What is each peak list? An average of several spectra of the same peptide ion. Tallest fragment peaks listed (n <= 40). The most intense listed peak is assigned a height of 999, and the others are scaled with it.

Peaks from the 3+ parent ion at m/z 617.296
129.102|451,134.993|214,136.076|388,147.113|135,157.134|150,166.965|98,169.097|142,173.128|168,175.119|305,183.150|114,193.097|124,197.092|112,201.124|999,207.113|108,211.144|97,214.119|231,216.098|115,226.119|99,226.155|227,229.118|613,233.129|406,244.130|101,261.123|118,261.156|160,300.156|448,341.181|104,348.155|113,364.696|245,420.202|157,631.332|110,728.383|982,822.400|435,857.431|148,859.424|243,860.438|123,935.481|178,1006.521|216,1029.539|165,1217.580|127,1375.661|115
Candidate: VN(+0.98)PYSAGMGLMPGHVYR
Confidence in the match: 90%
Molecular formula: C82H124N22O23S2; Calculated mass: 1848.8651 Da; Intensity explained: 31%; Source protein: 4-aminobutyrate aminotransferase GabT (gabT, P22256); Protein positions: 152-168
Assignments: imm. Y 136.08; y1+ 175.12; b2-H2O+ 197.09; int SAG 216.10; int PYS 348.16; y6++ 364.70; y5+ 631.33; y6+ 728.38; y7+ 859.42; y7+ isotope 860.44; y9+ 1029.54; y13+ 1375.66

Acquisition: The biological material was derived from Escherichia coli. The spectra were recorded with HCD fragmentation.